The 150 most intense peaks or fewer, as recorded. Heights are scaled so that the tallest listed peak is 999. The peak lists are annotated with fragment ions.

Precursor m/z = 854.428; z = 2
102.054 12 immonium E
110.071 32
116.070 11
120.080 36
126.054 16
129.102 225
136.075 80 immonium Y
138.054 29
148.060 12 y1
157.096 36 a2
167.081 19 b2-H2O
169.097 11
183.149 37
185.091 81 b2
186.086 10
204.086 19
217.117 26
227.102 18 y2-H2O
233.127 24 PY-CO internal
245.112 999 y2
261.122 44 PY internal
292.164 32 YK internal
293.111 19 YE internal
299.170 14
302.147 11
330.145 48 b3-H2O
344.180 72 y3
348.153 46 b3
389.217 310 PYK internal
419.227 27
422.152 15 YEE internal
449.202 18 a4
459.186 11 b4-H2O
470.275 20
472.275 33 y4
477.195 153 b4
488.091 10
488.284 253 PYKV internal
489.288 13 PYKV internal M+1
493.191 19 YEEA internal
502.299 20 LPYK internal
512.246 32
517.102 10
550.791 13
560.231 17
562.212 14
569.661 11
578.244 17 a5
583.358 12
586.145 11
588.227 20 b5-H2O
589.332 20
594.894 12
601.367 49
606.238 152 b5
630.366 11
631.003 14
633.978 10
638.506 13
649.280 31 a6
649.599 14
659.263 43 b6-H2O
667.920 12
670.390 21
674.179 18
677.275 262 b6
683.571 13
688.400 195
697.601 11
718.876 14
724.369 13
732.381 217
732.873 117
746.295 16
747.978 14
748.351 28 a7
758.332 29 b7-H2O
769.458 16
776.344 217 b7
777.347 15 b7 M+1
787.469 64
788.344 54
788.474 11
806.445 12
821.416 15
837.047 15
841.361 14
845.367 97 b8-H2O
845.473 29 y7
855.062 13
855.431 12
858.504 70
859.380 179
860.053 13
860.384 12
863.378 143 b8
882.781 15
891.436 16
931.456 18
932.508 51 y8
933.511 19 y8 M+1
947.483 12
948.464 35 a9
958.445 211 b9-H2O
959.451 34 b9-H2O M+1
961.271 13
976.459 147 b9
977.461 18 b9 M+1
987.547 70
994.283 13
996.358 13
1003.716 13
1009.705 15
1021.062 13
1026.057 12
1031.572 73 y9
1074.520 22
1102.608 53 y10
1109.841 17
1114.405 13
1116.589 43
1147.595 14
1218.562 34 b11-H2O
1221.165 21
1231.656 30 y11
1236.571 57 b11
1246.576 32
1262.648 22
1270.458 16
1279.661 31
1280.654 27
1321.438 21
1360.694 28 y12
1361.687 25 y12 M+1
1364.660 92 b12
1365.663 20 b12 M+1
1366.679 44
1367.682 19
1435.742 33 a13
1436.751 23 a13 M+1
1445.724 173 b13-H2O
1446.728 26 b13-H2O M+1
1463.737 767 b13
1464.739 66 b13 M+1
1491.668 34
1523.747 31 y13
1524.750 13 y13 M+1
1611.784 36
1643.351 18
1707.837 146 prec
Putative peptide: PSYEEAVSLPYKVPE, high
Backbone bonds with an ion: 12 of 14
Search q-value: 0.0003
From protein: Lysosomal-associated transmembrane protein 5 (LAPTM5, Q2KJA5)
Protein's organism: Bos taurus

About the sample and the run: The sample was prepared from Bos taurus. Measurement was carried out with no protease digestion.